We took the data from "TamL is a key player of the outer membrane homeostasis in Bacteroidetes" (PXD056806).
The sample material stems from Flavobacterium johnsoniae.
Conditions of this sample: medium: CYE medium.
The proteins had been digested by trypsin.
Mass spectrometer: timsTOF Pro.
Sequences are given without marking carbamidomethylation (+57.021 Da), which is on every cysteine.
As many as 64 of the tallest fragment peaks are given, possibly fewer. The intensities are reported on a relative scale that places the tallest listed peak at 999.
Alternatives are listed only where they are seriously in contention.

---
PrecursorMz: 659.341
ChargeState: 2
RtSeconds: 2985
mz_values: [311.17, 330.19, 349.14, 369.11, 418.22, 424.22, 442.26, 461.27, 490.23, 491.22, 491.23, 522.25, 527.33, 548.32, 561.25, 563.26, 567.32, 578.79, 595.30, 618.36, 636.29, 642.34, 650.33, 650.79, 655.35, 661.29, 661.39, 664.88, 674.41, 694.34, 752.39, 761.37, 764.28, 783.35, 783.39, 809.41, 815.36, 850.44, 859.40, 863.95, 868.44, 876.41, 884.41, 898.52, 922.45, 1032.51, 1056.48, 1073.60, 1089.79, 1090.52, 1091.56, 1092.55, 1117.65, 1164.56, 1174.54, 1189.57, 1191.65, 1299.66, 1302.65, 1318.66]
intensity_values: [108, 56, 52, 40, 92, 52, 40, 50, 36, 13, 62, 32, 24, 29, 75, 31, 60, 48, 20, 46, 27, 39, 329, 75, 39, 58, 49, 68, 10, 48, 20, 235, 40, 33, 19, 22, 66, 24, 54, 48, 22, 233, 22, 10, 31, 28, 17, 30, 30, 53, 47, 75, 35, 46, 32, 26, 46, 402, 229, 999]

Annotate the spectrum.
490.23 y4
561.25 y5 +A
761.37 y7 +SL
876.41 y8 +D
1090.52 y10 +TI
1189.57 y11 +V
595.30 y11^2+
442.26 b4
311.17 b3-H2O
650.33 prec-H2O^2+

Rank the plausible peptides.
QVTIDSLAEADR - 90%

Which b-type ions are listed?
b4.

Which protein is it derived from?
DNA gyrase subunit B (gyrB, A0A1M7C1Y7), residues 607 to 618.